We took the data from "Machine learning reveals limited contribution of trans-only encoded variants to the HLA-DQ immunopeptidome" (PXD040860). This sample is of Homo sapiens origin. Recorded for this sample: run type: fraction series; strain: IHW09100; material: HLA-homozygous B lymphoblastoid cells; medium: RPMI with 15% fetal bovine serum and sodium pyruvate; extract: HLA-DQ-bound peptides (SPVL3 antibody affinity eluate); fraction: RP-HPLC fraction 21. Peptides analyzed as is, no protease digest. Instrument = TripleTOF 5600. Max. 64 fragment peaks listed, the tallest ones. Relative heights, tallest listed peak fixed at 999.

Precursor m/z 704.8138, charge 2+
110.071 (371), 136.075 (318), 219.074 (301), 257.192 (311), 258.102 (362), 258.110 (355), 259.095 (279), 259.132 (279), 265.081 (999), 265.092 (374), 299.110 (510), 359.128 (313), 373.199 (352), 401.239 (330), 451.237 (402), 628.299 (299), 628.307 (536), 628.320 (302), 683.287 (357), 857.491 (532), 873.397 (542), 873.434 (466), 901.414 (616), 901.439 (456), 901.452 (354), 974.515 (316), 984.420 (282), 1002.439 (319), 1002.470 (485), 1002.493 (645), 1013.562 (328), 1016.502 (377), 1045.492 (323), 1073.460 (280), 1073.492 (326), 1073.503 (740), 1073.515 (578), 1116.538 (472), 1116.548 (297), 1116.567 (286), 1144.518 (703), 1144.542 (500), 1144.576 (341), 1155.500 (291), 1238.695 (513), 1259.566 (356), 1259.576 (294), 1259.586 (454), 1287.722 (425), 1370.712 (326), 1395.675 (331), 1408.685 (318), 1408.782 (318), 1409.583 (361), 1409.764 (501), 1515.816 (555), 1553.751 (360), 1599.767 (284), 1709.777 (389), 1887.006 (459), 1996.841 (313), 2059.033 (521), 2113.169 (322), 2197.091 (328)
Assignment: NEDLRSWTAADM
Certainty: almost certain, 99%
Modifications: none | Formula: C58H89N17O22S | Error: +3.0 ppm | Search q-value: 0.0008 | Stretches of unproven order: N1-R5, S6-W7
Fragment ions: y2 = 265.081; b5 = 628.307; a7 = 873.434; b7 = 901.414; b8 = 1002.470; b9 = 1073.503; a10 = 1116.548; b10 = 1144.542; b11 = 1259.566